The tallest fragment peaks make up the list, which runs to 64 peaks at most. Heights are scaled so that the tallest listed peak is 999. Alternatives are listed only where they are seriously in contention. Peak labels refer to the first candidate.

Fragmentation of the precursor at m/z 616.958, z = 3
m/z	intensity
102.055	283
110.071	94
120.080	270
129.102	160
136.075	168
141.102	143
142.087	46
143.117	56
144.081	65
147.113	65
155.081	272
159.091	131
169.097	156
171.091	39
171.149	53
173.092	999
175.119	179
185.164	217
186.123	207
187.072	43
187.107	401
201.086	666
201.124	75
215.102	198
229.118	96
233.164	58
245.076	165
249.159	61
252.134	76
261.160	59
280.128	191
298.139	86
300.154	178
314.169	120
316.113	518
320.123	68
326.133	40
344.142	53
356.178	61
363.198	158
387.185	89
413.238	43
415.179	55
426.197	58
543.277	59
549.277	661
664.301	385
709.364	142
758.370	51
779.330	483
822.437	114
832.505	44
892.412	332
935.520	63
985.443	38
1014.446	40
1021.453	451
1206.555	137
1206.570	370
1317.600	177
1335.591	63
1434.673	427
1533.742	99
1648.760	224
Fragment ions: 175.119 (y1); 363.198 (y3); 549.277 (y4); 664.301 (y5); 779.330 (y6); 892.412 (y7); 1021.453 (y8); 1206.570 (y9); 1335.591 (y10); 1434.673 (y11); 1533.742 (y12); 1648.760 (y13); 201.086 (b2); 316.113 (b3); 415.179 (b4); 1317.600 (y10-H2O); 758.370 (y12-H2O^2); 173.092 (a2); 387.185 (a4); 187.107 (internal DV-CO); 201.124 (internal VE-CO); 215.102 (internal DV); 229.118 (internal VE); 245.076 (internal ED); 314.169 (internal DVV); 326.133 (internal EDV-H2O); 344.142 (internal EDV); 543.277 (internal VEK(cam)E); 102.055 (imm(E)); 159.091 (imm(W))
First choice: AEDVVEK(cam)EIDDWSTR
Chance of being right: 0.90
Modified residues: carbamidomethylation on K7; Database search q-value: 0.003; Residues the ladder does not order: A1-E2, S13-T14

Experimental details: The sample was digested using trypsin. Spectrometer: Q Exactive. Where isotope peaks gave a fragment's charge, it was converted to its singly charged m/z.